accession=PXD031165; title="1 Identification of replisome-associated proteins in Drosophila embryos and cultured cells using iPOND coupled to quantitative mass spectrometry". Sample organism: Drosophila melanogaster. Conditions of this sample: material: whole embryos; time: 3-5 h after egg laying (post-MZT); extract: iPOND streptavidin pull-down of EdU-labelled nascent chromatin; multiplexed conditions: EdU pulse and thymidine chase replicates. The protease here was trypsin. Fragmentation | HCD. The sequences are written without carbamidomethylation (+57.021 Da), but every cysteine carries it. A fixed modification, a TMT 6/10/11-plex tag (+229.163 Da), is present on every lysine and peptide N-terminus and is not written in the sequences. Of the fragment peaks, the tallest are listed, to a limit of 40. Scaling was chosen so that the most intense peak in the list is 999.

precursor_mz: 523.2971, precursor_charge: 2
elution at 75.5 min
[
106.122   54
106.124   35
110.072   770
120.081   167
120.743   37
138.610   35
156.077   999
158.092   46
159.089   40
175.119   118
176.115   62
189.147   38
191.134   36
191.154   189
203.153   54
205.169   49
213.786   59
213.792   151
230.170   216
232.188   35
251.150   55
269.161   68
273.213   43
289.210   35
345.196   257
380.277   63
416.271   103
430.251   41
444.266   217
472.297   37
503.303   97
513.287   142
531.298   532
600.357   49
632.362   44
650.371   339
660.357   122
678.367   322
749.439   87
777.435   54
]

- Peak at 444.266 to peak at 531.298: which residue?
  Between the peaks lies a gap of 87.032, matching serine (S), for which the residue mass is 87.032.

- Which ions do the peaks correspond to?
  110.072 [Imm-H]; 120.081 [Imm-F]; 156.077 [y1]; 230.170 [whole tag]; 251.150 [y2-H2O]; 269.161 [y2]; 345.196 [b1]; 416.271 [a2]; 444.266 [b2]; 503.303 [a3]; 513.287 [b3-H2O]; 531.298 [b3]; 650.371 [a4]; 660.357 [b4-H2O]; 678.367 [b4]; 749.439 [a5]; 777.435 [b5]

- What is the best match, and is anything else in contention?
  1. DVSFVIH, very high